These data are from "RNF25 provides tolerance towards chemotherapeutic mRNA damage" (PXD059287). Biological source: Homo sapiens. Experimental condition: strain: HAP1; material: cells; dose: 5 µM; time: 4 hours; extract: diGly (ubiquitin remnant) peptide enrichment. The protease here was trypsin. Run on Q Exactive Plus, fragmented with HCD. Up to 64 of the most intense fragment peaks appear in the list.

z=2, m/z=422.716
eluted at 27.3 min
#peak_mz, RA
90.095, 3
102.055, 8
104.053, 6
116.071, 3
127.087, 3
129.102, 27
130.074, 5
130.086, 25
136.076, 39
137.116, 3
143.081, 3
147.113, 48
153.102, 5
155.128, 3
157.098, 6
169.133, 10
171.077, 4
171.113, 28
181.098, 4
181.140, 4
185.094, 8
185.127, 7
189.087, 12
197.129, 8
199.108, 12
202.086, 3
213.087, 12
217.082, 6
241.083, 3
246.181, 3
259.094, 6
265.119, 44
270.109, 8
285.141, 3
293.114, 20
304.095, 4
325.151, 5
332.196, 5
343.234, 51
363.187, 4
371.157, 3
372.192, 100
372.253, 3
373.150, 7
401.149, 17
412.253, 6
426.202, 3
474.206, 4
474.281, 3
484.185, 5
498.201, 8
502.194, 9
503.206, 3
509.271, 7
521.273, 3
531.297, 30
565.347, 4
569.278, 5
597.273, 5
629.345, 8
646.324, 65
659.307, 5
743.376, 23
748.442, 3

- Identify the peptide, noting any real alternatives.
  TPDGMPVK
Match probability: 99%
Other candidates: nothing close

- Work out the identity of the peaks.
  372.192: y7++
646.324: y6
343.234: y3
147.113: y1
531.297: y5
171.113: a2
129.102: y1-H2O
130.086: y1-NH3
743.376: y7
401.149: int. PDGM
213.087: int. PD
199.108: b2
169.133: int. PV-CO
502.194: b5
185.094: int. PD-CO
197.129: int. PV
498.201: int. PDGMP
270.109: int. PDG
104.053: immonium M
597.273: int. PDGMPV
484.185: b5-H2O
363.187: y7-H2O++
304.095: int. DGM
474.206: a5
181.098: b2-H2O
246.181: y2
371.157: b4